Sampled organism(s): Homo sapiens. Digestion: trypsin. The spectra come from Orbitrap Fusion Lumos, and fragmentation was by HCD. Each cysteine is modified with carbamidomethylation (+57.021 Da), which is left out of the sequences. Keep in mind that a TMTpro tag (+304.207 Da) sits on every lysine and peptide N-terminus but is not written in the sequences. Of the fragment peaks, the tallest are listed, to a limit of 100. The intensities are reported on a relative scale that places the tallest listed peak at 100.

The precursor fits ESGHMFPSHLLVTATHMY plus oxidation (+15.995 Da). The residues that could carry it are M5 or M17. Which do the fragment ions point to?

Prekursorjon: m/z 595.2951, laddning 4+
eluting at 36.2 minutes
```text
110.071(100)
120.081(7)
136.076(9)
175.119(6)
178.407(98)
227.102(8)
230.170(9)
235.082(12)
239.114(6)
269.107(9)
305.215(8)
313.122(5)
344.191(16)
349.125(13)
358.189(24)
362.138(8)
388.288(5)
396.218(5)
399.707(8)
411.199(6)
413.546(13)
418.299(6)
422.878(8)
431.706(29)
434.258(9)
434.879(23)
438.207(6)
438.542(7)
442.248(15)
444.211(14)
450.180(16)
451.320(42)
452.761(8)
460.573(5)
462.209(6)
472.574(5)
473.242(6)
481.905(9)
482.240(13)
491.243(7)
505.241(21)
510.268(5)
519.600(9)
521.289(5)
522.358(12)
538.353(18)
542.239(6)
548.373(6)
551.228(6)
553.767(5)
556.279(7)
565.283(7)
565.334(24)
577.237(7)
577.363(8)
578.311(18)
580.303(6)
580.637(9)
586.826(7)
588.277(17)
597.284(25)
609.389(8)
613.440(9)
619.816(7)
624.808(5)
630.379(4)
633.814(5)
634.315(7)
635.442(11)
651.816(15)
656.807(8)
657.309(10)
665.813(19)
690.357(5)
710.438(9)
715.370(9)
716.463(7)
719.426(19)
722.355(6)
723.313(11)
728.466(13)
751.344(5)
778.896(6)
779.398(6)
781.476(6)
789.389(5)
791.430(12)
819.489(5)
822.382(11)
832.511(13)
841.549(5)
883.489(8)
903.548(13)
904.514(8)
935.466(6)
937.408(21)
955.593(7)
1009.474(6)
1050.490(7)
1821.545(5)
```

With the modification at M5, the peptide reads ESGHM[+15.9949]FPSHLLVTATHMY. M5 fits b5^2 at 431.706, b6^2 at 505.241 and b8^2 at 597.284; the alternative, M17, fails to.

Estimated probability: 0.99
Peak annotations:
- y2, 313.122
- y3, 450.180
- y4, 551.228
- y6, 723.313
- y7, 822.382
- y8, 935.466
- b1, 434.258
- b2, 521.289
- b3, 578.311
- b4, 715.370
- b4^2, 358.189
- b5^2, 431.706
- b6, 1009.474
- b6^2, 505.241
- b7^2, 553.767
- b8^2, 597.284
- b9^2, 665.813
- b9^3, 444.211
- b10^2, 722.355
- b10^3, 481.905
- b11^2, 778.896
- b11^3, 519.600
- b8-H2O^2, 588.277
- b9-H2O^2, 656.807
- internal TATH, 411.199
- imm(H), 110.071
- imm(F), 120.081
- imm(Y), 136.076
- intact tag, 305.215
- b10^3+i, 482.240
- b9-H2O^2+i, 657.309
- b11^2+i, 779.398